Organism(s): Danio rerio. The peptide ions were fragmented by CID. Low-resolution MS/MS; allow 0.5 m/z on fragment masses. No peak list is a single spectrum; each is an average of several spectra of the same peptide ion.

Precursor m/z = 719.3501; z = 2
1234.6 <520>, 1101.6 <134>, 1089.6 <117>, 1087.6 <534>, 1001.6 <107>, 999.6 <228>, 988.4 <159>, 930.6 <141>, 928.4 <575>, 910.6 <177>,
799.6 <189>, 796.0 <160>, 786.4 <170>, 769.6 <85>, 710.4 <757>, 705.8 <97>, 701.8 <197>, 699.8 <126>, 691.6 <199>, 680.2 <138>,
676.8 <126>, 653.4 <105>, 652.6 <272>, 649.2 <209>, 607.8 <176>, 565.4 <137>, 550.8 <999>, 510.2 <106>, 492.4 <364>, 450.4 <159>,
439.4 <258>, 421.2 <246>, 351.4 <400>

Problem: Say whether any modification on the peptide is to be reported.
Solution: Modified: yes (cyclisation to pyroglutamate on E1 and oxidation on M7).

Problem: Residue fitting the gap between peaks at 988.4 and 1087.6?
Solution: The gap comes to 99.2. The residue that fits is valine (V), residue mass 99.1.

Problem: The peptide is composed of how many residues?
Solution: Its length is 13 residues.

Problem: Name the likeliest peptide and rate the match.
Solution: {"E(pyro)LLTAEM(ox)SDVFGK": "99%"}

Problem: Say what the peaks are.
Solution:
- 351.4: y3
- 450.4: y4
- 565.4: y5
- 652.6: y6
- 799.6: y7
- 928.4: y8
- 999.6: y9
- 550.8: y10^2
- 439.4: b4
- 510.2: b5
- 786.4: b7
- 988.4: b9
- 1087.6: b10
- 1234.6: b11
- 910.6: y8-18
- 421.2: b4-18
- 492.4: b5-18
- 710.4: parent-18^2
- 653.4: y6 M+1

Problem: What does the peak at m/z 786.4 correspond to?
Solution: The ion b7 gives the peak at m/z 786.4; it corresponds to the first 7 residues (ELLTAEM), charge 1+.